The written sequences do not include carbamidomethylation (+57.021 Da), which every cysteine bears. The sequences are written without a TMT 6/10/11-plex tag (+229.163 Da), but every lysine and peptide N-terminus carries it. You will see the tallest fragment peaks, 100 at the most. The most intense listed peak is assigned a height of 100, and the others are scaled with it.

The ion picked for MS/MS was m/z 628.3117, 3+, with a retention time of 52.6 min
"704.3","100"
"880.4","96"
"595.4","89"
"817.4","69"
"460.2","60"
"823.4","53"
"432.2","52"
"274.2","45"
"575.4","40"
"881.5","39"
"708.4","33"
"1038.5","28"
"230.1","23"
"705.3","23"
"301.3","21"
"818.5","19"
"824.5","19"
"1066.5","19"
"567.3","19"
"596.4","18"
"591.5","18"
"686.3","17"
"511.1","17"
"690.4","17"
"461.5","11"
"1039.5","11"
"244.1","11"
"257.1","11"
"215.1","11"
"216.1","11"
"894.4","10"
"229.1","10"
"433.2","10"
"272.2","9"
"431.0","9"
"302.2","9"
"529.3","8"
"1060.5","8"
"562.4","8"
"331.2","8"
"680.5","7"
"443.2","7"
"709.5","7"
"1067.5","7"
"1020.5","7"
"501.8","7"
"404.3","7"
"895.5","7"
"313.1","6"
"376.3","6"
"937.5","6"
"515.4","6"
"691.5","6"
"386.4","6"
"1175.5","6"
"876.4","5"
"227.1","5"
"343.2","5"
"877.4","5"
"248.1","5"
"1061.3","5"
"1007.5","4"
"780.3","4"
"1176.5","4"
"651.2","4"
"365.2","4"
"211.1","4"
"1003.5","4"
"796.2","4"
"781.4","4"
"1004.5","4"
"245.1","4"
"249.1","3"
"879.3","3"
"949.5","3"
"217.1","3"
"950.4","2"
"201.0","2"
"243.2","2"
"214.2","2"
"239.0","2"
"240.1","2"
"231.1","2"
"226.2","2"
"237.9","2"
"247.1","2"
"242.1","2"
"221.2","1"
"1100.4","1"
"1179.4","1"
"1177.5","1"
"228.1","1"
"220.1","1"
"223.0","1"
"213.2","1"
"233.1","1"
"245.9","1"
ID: AMYIDGWIEDGEVR
Certainty: 99%
Also possible: none
Error: -0.1 ppm
Cleavages seen: 11 of 13
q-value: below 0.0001
Source protein: Calcium-activated chloride channel regulator 1 (Clca1, Q9D7Z6)
Residues: 696-709
Observed mass: 1881.913 Da
Residues the ladder does not order: G11-E12, V13-R14
Ions assigned: y2-NH3 = 257.1, y2 = 274.2, b1 = 301.3, a2 = 404.3, b2 = 432.2, b2 isotope = 433.2, y4 = 460.2, a3 = 567.3, y5 = 575.4, b3 = 595.4, b3 isotope = 596.4, y6-H2O = 686.3, b4-H2O = 690.4, b4-H2O isotope = 691.5, y6 = 704.3, y6 isotope = 705.3, b4 = 708.4, b4 isotope = 709.5, y7 = 817.4, y7 isotope = 818.5, b5 = 823.4, b5 isotope = 824.5, b6 = 880.4, b6 isotope = 881.5, y8 = 1003.5, y9 = 1060.5, y9 isotope = 1061.3, b7 = 1066.5, b7 isotope = 1067.5, y10 = 1175.5, y10 isotope = 1176.5

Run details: The sample comes from Mus musculus. Proteolytic enzyme: trypsin. Run on Orbitrap Eclipse. Expect fragment mass errors of up to 0.5 m/z.